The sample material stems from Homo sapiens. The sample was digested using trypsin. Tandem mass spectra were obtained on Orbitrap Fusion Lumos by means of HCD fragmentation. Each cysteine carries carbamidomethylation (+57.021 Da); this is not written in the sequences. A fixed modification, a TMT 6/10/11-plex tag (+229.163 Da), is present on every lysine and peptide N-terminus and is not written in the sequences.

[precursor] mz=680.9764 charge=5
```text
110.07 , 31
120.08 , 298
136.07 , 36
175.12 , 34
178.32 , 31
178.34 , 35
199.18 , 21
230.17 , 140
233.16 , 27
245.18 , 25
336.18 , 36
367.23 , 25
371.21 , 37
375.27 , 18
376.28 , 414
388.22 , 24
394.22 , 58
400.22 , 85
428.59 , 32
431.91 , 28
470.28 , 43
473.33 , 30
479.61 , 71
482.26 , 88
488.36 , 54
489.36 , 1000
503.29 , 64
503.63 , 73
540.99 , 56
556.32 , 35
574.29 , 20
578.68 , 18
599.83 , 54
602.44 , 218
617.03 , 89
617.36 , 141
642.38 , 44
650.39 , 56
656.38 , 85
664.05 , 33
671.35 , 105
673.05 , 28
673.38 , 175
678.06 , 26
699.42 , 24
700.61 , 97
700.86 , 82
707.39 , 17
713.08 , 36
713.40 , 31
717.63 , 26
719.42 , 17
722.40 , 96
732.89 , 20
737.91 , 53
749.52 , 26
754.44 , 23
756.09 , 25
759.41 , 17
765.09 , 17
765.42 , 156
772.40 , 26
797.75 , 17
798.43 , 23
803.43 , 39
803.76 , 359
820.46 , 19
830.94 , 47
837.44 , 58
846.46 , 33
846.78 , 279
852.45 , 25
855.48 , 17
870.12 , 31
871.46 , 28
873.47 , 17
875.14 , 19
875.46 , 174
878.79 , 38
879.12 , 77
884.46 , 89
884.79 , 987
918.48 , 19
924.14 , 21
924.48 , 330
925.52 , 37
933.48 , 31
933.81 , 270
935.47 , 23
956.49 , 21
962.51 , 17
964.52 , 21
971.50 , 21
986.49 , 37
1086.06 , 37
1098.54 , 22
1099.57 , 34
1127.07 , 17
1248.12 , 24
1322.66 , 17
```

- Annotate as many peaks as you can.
  376.28 y1
489.36 y2
245.18 y2++
602.44 y3
749.52 y4
367.23 b1
482.26 b2
556.32 b7++
371.21 b7+++
599.83 b8++
400.22 b8+++
656.38 b9++
737.91 b10++
830.94 b12++
673.38 b13+++
722.40 b14+++
765.42 b15+++
803.76 b16+++
846.78 b17+++
884.79 b18+++
933.81 b19+++
971.50 b20+++
110.07 imm H
120.08 imm F
136.07 imm Y
230.17 whole tag

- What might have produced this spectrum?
  HN[Deamidated]GTGGKSIYGEKFEDENFILK
Certainty: near certain
Close rivals: none found

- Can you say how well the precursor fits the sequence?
  The deviation from the calculated m/z of 680.9770 is -0.9 ppm.

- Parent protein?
  Peptidyl-prolyl cis-trans isomerase A (PPIA, P62937), residues 70 to 91.

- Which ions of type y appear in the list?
  y1, y2, y3 and y4.

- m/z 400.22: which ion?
  That's b8+++ at m/z 400.22, in other words the first 8 residues (HNGTGGKS), charge 3+.